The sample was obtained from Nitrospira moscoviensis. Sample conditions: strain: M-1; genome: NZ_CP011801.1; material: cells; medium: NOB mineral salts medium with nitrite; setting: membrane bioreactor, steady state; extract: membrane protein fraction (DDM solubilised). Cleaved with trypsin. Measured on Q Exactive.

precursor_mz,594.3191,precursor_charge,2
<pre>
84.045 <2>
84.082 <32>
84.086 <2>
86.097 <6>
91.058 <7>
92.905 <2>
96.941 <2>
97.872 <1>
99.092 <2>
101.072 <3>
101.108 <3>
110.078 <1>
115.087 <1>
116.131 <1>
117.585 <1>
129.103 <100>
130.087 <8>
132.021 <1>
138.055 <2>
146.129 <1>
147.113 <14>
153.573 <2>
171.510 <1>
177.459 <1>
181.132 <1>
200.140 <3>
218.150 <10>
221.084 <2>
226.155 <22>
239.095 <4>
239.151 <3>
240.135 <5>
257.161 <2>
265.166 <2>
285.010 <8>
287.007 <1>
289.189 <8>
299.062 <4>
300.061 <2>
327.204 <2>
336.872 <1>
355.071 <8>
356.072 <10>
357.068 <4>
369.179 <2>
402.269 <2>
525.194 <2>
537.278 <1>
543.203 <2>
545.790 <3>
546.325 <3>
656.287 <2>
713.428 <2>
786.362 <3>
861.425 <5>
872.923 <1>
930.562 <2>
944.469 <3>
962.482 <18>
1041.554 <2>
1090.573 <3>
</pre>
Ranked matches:
#1 PKTGEEGSIAAK (prob. 99%)
Modifications: none
Theoretical neutral mass: 1186.6194 Da
Error: +3.6 ppm
Backbone bonds with an ion: 8 of 11
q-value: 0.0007
Source protein: Putative Nitrite oxidoreductase, cytochrome c containing membrane subunit (NITMOv2_3640, A0A0K2GHE3)
Precursor neutral mass: 1186.624 Da
Matched peaks: 84.045 immonium E-H2O, 84.082 immonium K-NH3, 86.097 immonium L/I, 101.108 immonium K, 129.103 y1-H2O, 130.087 y1-NH3, 147.113 y1, 200.140 y2-H2O, 218.150 y2, 226.155 b2, 289.189 y3, 327.204 b3, 402.269 y4, 537.278 y11-NH3 2+, 545.790 y11 2+, 546.325 y6, 786.362 b8, 861.425 y9, 944.469 y10-H2O, 962.482 y10, 1090.573 y11